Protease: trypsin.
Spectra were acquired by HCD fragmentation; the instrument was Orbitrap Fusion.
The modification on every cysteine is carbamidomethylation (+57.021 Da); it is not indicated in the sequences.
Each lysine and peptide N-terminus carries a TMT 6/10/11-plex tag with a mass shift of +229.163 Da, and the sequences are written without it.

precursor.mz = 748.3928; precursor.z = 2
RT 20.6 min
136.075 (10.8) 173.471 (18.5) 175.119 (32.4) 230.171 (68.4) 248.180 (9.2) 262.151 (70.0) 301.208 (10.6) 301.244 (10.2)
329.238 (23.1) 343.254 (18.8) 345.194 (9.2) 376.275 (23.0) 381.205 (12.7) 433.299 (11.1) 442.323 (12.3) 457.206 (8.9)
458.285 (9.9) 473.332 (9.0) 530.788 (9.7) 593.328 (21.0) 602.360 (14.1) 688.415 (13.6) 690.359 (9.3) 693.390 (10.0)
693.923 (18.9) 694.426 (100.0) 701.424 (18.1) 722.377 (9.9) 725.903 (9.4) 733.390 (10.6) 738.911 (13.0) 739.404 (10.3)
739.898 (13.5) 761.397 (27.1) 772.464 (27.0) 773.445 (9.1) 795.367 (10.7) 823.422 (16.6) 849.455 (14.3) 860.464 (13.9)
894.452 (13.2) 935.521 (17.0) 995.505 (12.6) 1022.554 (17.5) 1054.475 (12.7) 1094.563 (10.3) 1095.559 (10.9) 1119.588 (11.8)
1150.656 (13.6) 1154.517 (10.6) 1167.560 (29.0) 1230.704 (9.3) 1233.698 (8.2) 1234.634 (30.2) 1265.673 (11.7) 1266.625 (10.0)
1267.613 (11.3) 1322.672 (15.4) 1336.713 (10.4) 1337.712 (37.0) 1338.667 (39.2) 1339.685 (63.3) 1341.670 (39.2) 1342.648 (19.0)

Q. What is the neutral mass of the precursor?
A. By the relation M = (m/z − 1.00728) × 2, M is 1494.771 Da.

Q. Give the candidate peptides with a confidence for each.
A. {"VLCVAYSPDSR": "high"}

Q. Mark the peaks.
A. y2 at 262.151; tag ion at 230.171; y1 at 175.119; b9 at 1234.634; y10 at 1167.560; b5 at 772.464; b1 at 329.238; b4 at 701.424; b7 at 1022.554; b6 at 935.521; b3 at 602.360; y9 at 1054.475; b2 at 442.323; imm. Y at 136.075; y7 at 795.367; a1 at 301.244; y4-NH3 at 457.206

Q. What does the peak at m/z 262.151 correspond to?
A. The signal at m/z 262.151 is annotated y2: the last 2 residues (SR), charge 1+.